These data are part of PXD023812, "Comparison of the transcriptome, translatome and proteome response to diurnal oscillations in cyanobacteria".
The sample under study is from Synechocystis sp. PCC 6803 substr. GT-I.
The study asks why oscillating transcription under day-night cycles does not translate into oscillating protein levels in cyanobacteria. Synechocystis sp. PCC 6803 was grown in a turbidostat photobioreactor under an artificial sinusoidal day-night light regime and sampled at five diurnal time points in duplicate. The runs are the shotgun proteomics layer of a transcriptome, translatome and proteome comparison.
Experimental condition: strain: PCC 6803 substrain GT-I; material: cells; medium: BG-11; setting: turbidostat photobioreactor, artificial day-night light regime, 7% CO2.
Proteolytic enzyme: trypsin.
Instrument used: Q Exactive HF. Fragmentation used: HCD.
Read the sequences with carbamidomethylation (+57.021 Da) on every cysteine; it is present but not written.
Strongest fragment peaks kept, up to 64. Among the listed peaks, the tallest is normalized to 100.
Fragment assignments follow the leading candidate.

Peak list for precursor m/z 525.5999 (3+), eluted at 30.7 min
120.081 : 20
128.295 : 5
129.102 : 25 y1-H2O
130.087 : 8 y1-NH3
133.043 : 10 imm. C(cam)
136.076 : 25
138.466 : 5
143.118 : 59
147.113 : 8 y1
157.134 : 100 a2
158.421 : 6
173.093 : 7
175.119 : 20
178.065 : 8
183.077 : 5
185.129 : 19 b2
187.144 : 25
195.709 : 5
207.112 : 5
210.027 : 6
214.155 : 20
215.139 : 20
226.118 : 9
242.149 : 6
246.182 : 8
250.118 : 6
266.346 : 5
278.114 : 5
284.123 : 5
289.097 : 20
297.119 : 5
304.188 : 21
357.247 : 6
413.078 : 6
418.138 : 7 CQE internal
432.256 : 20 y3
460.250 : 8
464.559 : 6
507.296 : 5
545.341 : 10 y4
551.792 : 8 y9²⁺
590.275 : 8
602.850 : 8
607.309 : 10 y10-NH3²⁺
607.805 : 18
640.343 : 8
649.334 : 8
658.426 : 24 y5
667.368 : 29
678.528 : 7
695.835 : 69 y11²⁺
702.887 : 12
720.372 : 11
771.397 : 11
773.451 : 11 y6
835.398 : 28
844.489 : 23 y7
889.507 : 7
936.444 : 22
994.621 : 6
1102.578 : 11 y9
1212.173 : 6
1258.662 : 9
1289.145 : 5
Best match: AICQEEADLIREK
Match confidence: confident
Chemical formula: C65H111N19O24S
Calculated monoisotopic mass: 1573.7770 Da
Error: +0.5 ppm
Matched intensity: 39%
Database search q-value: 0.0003
From protein: N(1)-aminopropylagmatine ureohydrolase (speB1, P72703)
Position in protein: 182-194
Protein's organism: Synechocystis sp.
Observed mass: 1573.778 Da